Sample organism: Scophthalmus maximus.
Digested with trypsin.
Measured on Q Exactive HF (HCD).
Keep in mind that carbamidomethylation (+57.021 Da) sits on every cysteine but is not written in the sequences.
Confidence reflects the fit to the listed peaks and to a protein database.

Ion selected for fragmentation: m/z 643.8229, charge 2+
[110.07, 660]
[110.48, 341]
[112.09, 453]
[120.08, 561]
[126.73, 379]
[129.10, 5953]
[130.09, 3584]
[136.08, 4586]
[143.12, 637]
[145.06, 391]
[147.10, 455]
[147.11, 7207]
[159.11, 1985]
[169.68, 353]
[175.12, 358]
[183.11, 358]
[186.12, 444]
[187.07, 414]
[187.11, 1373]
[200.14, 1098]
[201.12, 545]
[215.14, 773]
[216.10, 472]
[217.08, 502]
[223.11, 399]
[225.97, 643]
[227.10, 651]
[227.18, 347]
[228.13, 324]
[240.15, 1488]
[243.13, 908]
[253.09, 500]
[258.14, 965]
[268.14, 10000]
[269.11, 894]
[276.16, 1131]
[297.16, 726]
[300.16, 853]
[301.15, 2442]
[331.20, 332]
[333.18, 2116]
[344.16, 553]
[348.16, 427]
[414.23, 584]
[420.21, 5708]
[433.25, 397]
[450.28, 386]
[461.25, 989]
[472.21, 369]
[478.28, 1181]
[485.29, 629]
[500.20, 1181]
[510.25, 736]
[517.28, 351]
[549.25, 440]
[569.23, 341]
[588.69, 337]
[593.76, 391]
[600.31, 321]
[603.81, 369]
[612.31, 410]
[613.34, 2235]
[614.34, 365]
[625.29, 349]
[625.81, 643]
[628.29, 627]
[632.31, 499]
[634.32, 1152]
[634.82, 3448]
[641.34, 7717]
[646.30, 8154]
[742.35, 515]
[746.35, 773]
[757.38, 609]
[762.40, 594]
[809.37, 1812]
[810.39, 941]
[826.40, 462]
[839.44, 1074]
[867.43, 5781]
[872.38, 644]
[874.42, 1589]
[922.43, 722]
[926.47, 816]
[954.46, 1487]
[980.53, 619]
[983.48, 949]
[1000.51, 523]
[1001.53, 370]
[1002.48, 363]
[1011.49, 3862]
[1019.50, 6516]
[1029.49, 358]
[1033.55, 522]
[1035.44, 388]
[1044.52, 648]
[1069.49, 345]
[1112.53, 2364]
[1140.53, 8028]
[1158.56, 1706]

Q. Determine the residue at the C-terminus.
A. That is lysine (K).

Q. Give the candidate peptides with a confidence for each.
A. (-17.03)-QRPLYPESGEK - 99%

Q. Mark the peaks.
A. Imm-R-NH3 = 112.09, y1-H2O = 129.10, y1-NH3 = 130.09, Imm-Y = 136.08, int(SG) = 145.06, y1 = 147.11, int(GE) = 187.07, int(ES) = 217.08, int(PE) = 227.10, a2 = 240.15, y2-H2O = 258.14, b2 = 268.14, y2 = 276.16, y3 = 333.18, b3-NH3 = 348.16, y4 = 420.21, a4 = 450.28, b4-NH3 = 461.25, b4 = 478.28, y9++ = 510.25, y5 = 549.25, int(PLYPE) = 600.31, a5 = 613.34, y6-H2O = 628.29, parent-H2O++ = 634.82, b5 = 641.34, y6 = 646.30, y7 = 809.37, a7 = 839.44, b7 = 867.43, a8 = 926.47, b8 = 954.46, y9-NH3 = 1002.48, b9 = 1011.49, y9 = 1019.50, b10 = 1140.53
Looks chimeric with: IEGIQNM(+15.99)PNVR, charge 2, m/z 643.83; its peaks: y1 = 175.12, b2 = 243.13, b3 = 300.16, y4 = 485.29, y7 = 874.42, y9 = 1044.52, b10 = 1112.53